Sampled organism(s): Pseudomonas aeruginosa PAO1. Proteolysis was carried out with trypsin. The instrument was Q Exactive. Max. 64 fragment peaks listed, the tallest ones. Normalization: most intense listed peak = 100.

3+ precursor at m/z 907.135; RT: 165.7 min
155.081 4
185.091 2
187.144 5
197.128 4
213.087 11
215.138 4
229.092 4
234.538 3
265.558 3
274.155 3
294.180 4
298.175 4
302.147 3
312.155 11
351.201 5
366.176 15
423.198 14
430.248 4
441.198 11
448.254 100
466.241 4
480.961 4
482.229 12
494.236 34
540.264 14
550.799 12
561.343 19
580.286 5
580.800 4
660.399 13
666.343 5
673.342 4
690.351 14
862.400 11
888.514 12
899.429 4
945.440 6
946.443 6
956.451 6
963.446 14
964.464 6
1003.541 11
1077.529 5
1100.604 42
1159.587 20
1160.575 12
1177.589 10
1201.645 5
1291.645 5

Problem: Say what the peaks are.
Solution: y2 +FK (294.180), y3 +G (351.201), y4 +P (448.254), y5 +L (561.343), y6 +V (660.399), y8 +VE (888.514), y9 +D (1003.541), y10 +P (1100.604), y10++ (550.799), y11 +T (1201.645), b3 +DIH (366.176), b4 +G (423.198), b5 +A (494.236), b7 +PV (690.351), b9 +GD (862.400), b10 +T (963.446), b10++ (482.229), b12 +LT (1177.589), b10-H2O (945.440), b12-H2O (1159.587), b12-H2O++ (580.286), a5 (466.241), internal-PG (155.081), internal-PD-CO (185.091), internal-TL-CO (187.144), internal-PV (197.128), internal-PD (213.087), internal-TL (215.138), internal-NN (229.092), internal-PGF (302.147), internal-PDV (312.155), internal-PDVE (441.198), internal-PDVEV (540.264), b10-H2O isotope (946.443)

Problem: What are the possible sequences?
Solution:
  DIHGAPVGDTLTLNNTPDVEVLPGFK (very strong)